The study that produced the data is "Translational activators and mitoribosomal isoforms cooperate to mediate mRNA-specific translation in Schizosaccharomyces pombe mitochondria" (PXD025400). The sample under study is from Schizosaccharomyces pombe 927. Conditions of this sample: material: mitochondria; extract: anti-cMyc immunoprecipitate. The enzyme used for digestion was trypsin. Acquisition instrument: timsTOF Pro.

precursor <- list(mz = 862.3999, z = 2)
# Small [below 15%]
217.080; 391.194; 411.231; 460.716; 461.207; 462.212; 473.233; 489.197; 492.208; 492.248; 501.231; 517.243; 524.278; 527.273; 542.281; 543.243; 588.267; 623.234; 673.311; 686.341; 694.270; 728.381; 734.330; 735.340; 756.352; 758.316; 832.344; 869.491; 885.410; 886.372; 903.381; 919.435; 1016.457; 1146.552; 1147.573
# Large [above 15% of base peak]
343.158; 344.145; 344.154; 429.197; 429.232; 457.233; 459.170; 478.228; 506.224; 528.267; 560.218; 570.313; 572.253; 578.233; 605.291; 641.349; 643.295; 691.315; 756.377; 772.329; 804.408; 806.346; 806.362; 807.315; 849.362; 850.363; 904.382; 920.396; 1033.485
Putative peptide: NIDYVEDALIDDIDT (99%)
Modified residues: none
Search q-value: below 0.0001
Source protein: Putative mannose 6-phosphate receptor-like protein C530.09c (SPBC530.09c, O59745)
Protein positions: 282-296
Species: Schizosaccharomyces pombe
Observed mass: 1722.785 Da
Order taken from the database: N1-D3, D11-T15
Interpreted peaks: b8 = 920.40 | b9 = 1033.49 | int(VED) = 344.15 | b4 = 506.22 | b5 = 605.29 | a4 = 478.23 | y5-H2O = 560.22 | b3 = 343.16 | y6 = 691.32 | int(DDID) = 459.17 | y5 = 578.23 | b7 = 849.36 | int(EDAL) = 429.20 | y7 = 804.41 | b7-NH3 = 832.34 | b6 = 734.33 | b8-NH3 = 903.38 | b9-NH3 = 1016.46 | y2-H2O = 217.08 | y6-H2O = 673.31 | b10 = 1146.55 | b4-NH3 = 489.20 | b5-NH3 = 588.27